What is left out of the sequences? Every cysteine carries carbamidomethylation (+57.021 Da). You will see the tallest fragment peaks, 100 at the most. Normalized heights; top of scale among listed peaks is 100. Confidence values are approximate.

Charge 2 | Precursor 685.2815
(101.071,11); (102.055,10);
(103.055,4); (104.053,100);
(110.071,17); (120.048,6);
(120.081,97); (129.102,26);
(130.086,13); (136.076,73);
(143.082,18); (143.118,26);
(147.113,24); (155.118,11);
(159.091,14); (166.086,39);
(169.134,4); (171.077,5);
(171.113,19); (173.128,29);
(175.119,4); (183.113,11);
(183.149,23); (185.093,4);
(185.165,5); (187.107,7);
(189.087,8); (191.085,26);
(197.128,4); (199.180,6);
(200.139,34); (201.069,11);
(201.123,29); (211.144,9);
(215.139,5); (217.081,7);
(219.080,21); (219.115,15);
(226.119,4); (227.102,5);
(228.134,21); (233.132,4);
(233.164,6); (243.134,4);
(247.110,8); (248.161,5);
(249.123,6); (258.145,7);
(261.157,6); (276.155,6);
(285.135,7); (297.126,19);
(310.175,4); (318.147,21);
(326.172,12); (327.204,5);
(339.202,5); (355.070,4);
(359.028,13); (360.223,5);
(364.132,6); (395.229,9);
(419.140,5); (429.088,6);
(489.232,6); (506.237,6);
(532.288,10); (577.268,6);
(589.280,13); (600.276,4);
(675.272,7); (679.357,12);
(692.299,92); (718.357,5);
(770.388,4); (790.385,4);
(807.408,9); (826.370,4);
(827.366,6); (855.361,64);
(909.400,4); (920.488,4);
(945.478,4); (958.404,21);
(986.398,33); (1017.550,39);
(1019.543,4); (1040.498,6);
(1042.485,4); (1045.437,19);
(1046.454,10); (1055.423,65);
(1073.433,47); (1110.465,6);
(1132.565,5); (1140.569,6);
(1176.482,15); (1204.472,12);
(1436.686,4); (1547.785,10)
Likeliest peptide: RGEYADYMSMF
Certainty: confident, 99%
Calculated mass: 1368.5479 Da
Precursor error: +0.4 ppm
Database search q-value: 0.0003
Peptide ends: one end was not made by the enzyme
Residues the ladder does not order: R1-Y4
Ions assigned:
166.086  y1
297.126  y2
506.237  b4
577.268  b5
692.299  b6
855.361  b7
986.398  b8
1073.433  b9
1204.472  b10
675.272  b6-17
1055.423  b9-18
827.366  a7
958.404  a8
1045.437  a9
1176.482  a10
191.085  internal MS-28
201.069  internal MS-18
219.080  internal MS
102.055  imm. E
104.053  imm. M
120.081  imm. F
136.076  imm. Y

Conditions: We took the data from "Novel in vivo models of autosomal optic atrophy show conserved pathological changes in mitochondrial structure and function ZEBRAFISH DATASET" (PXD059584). The sample was taken from Danio rerio. The sample: material: larval heads. The protease used was trypsin. The measurements were made on Q Exactive. Fragment peaks have been charge-reduced to 1+ wherever their charge could be determined.